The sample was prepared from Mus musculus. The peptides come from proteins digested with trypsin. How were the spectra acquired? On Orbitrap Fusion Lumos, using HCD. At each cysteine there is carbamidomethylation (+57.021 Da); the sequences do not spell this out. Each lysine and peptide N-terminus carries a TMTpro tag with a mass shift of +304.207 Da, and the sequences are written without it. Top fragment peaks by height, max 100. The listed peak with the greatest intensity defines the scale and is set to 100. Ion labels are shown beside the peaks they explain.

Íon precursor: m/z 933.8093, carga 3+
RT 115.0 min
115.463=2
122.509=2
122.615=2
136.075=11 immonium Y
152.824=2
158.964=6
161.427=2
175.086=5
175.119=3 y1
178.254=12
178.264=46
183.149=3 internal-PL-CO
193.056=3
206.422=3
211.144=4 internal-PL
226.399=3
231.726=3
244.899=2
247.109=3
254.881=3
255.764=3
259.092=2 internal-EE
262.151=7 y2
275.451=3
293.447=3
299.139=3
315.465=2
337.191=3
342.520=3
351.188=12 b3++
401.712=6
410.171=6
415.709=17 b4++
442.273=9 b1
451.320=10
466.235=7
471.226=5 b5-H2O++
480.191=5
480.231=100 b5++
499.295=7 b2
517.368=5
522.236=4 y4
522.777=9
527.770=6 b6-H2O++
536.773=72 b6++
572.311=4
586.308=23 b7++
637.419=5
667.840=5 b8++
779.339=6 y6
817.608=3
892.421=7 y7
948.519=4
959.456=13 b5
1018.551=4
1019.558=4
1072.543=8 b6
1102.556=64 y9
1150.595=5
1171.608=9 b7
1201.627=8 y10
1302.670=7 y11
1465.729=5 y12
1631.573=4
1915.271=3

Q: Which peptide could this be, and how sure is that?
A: HGW(+15.99)EELVYYTVPLIQEMESR
ID confidence: probable

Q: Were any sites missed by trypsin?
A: No site was missed.

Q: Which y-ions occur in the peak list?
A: y1, y2, y4, y6, y7, y9, y10, y11 and y12.

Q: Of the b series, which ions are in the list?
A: b1, b2, b3, b4, b5, b6, b7 and b8.